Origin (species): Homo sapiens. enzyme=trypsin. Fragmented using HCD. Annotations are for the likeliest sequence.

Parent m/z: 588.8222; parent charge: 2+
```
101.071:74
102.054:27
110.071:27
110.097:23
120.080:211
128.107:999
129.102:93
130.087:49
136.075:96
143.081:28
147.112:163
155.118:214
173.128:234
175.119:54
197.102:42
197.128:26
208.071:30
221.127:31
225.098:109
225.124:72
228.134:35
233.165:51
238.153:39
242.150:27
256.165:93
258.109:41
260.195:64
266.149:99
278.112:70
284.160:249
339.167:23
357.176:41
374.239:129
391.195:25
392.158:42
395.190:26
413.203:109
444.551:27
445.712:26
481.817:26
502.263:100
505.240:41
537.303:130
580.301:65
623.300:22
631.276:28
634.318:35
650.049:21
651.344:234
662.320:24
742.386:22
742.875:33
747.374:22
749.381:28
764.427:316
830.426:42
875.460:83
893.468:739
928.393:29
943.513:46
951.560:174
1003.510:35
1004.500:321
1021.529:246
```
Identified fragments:
| m/z | ion |
|---|---|
| 147.112 | y1 |
| 260.195 | y2 |
| 374.239 | y3 |
| 537.303 | y4 |
| 651.344 | y5 |
| 764.427 | y6 |
| 893.468 | y7 |
| 1021.529 | y8 |
| 284.160 | b2 |
| 413.203 | b3 |
| 129.102 | y1-H2O |
| 130.087 | y1-NH3 |
| 634.318 | y5-NH3 |
| 875.460 | y7-H2O |
| 1003.510 | y8-H2O |
| 1004.500 | y8-NH3 |
| 502.263 | y8-H2O++ |
| 266.149 | b2-H2O |
| 395.190 | b3-H2O |
| 623.300 | b5-NH3 |
| 128.107 | a1 |
| 256.165 | a2 |
| 580.301 | precursor-NH3++ |
| 228.134 | internal LN |
| 258.109 | internal QE |
| 278.112 | internal NY |
| 339.167 | internal ELN-H2O |
| 357.176 | internal ELN |
| 391.195 | internal LNY |
| 392.158 | internal NYN |
| 505.240 | internal LNYN |
| 101.071 | Q immonium |
| 102.054 | E immonium |
| 136.075 | Y immonium |
Top candidate: [Acetyl]-LQELNYNLK
Conf.: very strong
Other possibilities: none found
Mods: acetylation on the N-terminus | Calculated mass: 1175.6186 Da | Precursor mass error: +9.5 ppm | Taxon: Homo sapiens | Stretches of unproven order: none